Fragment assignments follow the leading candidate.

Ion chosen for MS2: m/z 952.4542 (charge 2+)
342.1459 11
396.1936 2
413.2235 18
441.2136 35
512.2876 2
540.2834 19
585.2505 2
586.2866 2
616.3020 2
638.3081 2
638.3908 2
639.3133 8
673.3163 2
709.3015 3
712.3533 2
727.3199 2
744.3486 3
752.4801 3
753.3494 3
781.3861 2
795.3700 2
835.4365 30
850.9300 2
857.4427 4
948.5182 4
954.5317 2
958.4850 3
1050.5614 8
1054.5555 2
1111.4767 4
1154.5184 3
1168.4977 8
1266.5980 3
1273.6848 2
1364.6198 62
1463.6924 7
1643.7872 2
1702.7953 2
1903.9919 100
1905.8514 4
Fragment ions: 342.1459 [b3], 413.2235 [a4], 441.2136 [b4], 540.2834 [b5], 638.3081 [y5], 753.3494 [y6], 1111.4767 [y9], 1168.4977 [y10], 1266.5980 [b12], 1364.6198 [y12], 1463.6924 [y13]
Best hit: (-17.03)-QVMVVPVGPTC(+57.02)DEYAQK (confidence 0.90)
Mass error: +4.3 ppm
Cleavages seen: 7 of 16
Source protein: Threonine--tRNA ligase 1, cytoplasmic (TARS1, P26639)
Residues: 620-636
Species: Homo sapiens
Observed mass: 1902.894 Da
Order not fixed by the main ion series: Q1-M3, P6-V7, P9-C11, E13-K17

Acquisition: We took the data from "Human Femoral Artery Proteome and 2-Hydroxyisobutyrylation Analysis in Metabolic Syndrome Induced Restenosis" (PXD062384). This sample is of Homo sapiens origin. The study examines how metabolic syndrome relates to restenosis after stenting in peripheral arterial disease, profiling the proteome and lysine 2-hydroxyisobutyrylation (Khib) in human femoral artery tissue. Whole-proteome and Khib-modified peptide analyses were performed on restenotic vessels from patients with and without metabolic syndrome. The proteins were cleaved with trypsin. Instrument | timsTOF Pro. These are deconvoluted peaks, so an ion of higher charge, the precursor included, can appear at its 1+ m/z.